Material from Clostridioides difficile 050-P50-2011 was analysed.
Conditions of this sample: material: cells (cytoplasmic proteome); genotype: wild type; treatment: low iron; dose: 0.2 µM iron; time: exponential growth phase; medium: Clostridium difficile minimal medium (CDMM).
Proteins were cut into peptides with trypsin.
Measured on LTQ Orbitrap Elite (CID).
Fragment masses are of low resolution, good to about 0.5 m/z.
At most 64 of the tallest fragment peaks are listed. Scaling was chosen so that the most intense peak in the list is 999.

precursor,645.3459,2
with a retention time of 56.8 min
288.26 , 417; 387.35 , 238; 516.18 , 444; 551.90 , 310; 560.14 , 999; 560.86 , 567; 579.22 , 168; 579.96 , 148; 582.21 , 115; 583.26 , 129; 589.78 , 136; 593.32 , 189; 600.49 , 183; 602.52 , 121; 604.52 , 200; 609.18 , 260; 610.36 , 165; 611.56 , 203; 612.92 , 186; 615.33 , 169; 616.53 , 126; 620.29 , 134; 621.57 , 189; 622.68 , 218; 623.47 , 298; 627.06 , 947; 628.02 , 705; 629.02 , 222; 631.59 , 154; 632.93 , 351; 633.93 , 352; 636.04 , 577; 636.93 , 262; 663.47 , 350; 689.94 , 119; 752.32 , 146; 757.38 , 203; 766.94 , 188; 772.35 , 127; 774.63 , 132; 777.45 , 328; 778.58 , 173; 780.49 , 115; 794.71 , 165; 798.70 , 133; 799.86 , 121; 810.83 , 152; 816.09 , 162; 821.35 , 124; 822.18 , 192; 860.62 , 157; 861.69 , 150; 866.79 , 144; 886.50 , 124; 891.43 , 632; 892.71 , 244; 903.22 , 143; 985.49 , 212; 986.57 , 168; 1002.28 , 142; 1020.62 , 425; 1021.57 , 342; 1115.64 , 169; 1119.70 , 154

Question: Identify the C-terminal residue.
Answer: Arginine, written R.

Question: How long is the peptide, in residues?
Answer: Number of residues: 11.

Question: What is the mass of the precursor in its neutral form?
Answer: It comes to 1288.677 Da, via (m/z − 1.00728) × 2.

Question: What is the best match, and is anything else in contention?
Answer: GIVENNFEVLR (confidence 0.99)

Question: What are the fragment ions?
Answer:
ion	m/z
y2	288.26
y3	387.35
y4	516.18
y9++	560.14
precursor-H2O++	636.04
y5	663.47
b7-NH3	757.38
y6	777.45
y6 13C	778.58
b8-NH3	886.50
y7	891.43
b9-NH3	985.49
b9-NH3 13C	986.57
y8	1020.62
y8 13C	1021.57
b10	1115.64
y9	1119.70

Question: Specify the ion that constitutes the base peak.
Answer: That's y9++ at m/z 560.14, in other words the last 9 residues (VENNFEVLR), charge 2+.

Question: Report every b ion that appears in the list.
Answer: b10.